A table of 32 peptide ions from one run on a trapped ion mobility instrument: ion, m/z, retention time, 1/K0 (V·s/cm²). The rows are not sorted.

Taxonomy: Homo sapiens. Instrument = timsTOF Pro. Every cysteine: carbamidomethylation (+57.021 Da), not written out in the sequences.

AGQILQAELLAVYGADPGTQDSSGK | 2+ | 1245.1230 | 83.2 min | 1.317
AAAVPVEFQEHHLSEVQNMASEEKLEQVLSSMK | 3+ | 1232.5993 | 79.9 min | 1.254
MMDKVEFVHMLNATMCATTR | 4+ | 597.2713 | 73.2 min | 0.871
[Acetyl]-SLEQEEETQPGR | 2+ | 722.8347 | 38.6 min | 0.980
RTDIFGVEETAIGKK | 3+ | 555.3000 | 47.8 min | 0.867
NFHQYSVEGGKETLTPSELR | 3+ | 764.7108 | 44.7 min | 1.027
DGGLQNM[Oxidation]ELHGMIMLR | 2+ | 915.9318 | 63.0 min | 1.179
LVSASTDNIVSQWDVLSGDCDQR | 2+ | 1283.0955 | 81.7 min | 1.319
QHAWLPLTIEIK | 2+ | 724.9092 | 73.2 min | 1.024
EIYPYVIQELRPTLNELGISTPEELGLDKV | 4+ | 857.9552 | 105.4 min | 1.005
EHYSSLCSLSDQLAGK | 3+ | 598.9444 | 51.3 min | 0.818
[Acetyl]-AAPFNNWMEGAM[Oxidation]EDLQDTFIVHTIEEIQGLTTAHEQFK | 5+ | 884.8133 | 105.6 min | 1.058
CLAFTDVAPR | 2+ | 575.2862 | 52.0 min | 0.913
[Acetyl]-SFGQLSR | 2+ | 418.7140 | 30.2 min | 0.787
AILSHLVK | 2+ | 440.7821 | 33.1 min | 0.843
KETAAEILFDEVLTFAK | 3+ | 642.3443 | 105.1 min | 0.930
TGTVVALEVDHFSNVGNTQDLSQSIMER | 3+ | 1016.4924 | 77.8 min | 1.093
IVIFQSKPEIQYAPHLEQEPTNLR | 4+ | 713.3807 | 65.2 min | 0.982
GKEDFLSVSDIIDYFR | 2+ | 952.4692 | 100.6 min | 1.148
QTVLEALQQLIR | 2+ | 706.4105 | 102.5 min | 0.955
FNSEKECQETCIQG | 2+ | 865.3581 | 29.3 min | 1.042
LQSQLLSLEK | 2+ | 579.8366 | 51.5 min | 0.907
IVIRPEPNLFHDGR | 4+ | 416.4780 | 47.7 min | 0.778
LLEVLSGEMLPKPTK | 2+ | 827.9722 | 68.5 min | 1.135
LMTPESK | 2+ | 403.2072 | 19.8 min | 0.758
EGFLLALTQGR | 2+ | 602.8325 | 74.2 min | 0.919
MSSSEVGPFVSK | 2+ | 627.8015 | 41.5 min | 0.932
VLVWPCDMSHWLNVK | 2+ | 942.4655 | 86.2 min | 1.194
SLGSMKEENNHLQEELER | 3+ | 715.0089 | 40.1 min | 0.955
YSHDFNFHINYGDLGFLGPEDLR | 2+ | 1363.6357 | 86.4 min | 1.349
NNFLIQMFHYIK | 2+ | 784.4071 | 87.0 min | 1.095
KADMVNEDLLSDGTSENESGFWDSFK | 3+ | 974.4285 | 81.1 min | 1.023